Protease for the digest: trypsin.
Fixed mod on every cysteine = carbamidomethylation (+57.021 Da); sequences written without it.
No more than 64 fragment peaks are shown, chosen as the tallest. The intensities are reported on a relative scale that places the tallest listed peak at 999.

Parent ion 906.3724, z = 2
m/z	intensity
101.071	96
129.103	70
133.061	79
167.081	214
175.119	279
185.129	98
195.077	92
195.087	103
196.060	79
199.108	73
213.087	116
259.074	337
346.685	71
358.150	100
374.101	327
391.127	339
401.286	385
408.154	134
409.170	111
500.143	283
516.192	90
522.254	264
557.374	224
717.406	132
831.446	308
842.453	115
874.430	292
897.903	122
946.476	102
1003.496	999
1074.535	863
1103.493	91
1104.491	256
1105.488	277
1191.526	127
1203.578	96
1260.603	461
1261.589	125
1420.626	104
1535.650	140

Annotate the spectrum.
1003.496 y9 | 1074.535 y10 | 1260.603 y12 | 401.286 y3 | 259.074 b2-18 | 374.101 b3-18 | 831.446 y7 | 175.119 y1 | 557.374 y5 | 1535.650 y14 | 717.406 y6 | 213.087 b2-64 | 1420.626 y13 | 946.476 y8 | 1203.578 y11

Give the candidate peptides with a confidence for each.
EM(ox)DCGEAGDNCGVLIR
Conf.: 99%

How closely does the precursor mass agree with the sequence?
Referenced to the computed m/z of 906.3715, the error is +1.0 ppm.

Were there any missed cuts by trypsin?
None were missed.

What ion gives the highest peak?
Assignment for m/z 1003.496: y9, i.e. the last 9 residues (GDNCGVLIR), charge 1+.

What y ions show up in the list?
y1, y3, y5, y6, y7, y8, y9, y10, y11, y12, y13 and y14.